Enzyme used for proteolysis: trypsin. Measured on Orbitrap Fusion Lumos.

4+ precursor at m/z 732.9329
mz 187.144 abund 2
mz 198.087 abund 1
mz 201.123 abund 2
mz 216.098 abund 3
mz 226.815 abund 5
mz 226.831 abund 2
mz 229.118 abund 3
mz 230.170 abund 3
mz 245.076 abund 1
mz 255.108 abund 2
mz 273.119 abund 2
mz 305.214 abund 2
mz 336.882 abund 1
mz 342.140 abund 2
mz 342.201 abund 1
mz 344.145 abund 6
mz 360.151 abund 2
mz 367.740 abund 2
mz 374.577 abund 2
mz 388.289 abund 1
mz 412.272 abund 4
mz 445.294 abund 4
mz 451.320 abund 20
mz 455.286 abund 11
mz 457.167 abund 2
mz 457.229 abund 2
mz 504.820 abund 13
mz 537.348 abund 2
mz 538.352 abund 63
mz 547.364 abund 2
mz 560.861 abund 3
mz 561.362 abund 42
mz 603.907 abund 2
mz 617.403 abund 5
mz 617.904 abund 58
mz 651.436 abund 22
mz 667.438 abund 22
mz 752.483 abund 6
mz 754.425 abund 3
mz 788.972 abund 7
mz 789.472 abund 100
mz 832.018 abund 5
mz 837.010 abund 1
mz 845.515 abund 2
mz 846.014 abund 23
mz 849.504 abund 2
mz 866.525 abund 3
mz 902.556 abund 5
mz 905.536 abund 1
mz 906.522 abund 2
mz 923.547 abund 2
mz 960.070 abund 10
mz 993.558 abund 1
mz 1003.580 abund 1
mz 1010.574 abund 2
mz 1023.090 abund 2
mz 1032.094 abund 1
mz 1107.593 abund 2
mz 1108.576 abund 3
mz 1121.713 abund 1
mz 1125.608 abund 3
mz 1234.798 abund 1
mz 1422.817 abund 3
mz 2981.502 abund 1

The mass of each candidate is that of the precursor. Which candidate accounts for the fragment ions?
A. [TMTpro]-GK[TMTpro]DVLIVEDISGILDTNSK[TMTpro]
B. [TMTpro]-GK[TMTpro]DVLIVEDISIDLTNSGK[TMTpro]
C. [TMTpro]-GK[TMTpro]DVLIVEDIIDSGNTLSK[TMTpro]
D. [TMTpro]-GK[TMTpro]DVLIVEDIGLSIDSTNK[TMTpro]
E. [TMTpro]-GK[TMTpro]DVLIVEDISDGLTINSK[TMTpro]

The answer is C. Match counts for b and y ions: 12 for A, 13 for B, 21 for C, 11 for D and 14 for E.

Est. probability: 99%
Marked peaks: 451.320 is y1, 538.352 is y2, 651.436 is y3, 752.483 is y4, 866.525 is y5, 923.547 is y6, 1010.574 is y7, 1125.608 is y8, 455.286 is b3^2+, 504.820 is b4^2+, 1121.713 is b5, 561.362 is b5^2+, 1234.798 is b6, 617.904 is b6^2+, 667.438 is b7^2+, 789.472 is b9^2+, 846.014 is b10^2+, 902.556 is b11^2+, 960.070 is b12^2+, 1003.580 is b13^2+, 1032.094 is b14^2+, 367.740 is y4-H2O^2+, 849.504 is y5-NH3, 905.536 is y6-H2O, 906.522 is y6-NH3, 993.558 is y7-NH3, 1107.593 is y8-H2O, 1108.576 is y8-NH3, 837.010 is b10-H2O^2+, 1023.090 is b14-H2O^2+, 198.087 is int(NT-H2O), 201.123 is int(LS), 216.098 is int(NT), 229.118 is int(VE), 245.076 is int(ED), 255.108 is int(GNT-H2O), 273.119 is int(GNT), 342.201 is int(IVE), 344.145 is int(VED), 360.151 is int(SGNT), 457.229 is int(IVED), 305.214 is cleaved tag